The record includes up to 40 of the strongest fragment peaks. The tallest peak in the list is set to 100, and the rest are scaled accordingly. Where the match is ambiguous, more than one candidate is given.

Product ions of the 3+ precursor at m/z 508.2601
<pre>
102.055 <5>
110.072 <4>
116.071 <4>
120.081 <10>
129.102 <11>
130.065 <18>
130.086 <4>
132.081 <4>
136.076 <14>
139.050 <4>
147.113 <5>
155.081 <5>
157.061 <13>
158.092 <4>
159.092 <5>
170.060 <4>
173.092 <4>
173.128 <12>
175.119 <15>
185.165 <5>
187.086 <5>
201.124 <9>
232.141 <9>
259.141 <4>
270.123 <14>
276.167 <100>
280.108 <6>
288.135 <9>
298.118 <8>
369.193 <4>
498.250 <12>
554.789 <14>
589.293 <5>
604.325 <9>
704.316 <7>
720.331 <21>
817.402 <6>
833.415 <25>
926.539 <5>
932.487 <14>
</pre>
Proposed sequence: EWVLGRVEYDTR
Match confidence: 90%
Runners-up: none
PTMs: none | Formula: C68H103N19O21 | Monoisotopic mass: 1521.7576 Da | Error: +0.6 ppm | Source protein: Plexin-B2 (PLXNB2, O15031) | Location: 1181-1192 | Species: Homo sapiens
Labelled peaks: a1 = 102.055, immonium Y = 136.076, y1-NH3 = 158.092, immonium W = 159.092, y1 = 175.119, y2-NH3 = 259.141, y2 = 276.167, a2 = 288.135, b2-H2O = 298.118, y8++ = 498.250, y9++ = 554.789, y10++ = 604.325

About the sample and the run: Species: Homo sapiens. Recorded for this sample: strain: ZR-75-1; material: cultured breast cancer cells; health: breast carcinoma cell line; method: label-free LC-MS/MS, Q Exactive. Proteins were proteolysed with trypsin. The technique used to fragment the peptides was HCD.